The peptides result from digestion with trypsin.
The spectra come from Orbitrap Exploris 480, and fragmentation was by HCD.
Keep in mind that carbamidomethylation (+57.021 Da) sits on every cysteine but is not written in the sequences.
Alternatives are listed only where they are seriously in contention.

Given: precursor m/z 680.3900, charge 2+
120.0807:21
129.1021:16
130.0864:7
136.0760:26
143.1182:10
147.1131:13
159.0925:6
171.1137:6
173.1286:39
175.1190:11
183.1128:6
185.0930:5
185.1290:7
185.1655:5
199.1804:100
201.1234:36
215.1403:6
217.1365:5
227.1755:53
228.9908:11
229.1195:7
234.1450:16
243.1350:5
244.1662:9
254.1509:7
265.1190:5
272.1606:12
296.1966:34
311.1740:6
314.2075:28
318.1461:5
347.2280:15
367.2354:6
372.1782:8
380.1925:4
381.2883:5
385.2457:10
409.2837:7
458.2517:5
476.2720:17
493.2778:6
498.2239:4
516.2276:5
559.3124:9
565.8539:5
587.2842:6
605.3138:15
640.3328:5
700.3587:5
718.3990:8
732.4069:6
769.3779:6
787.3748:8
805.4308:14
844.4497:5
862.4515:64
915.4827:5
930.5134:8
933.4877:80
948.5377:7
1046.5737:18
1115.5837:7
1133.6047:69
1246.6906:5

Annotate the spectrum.
y1-H2O 129.10
y1-NH3 130.09
y1 147.11
internal LS-CO 173.13
internal LS-H2O 183.11
internal LA 185.13
a2 199.18
internal LS 201.12
internal LE-CO 215.14
b2 227.18
y2 234.15
internal LE 243.14
internal SLA-H2O 254.15
internal SLA 272.16
b3-H2O 296.20
b3 314.21
y3 347.23
internal LEE 372.18
internal LSLA 385.25
b4-H2O 409.28
y4 476.27
y5 605.31
y6 718.40
y7 805.43
y8-H2O 844.45
y8 862.45
y9-H2O 915.48
y9 933.49
y10 1046.57
y11 1133.60
y12 1246.69

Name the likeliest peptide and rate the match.
LLSLAGSLEELSK
Chance of being right: 99%

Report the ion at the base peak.
m/z: 199.1804 | Ion: a2 | Description: the first 2 residues (LL), charge 1+, minus CO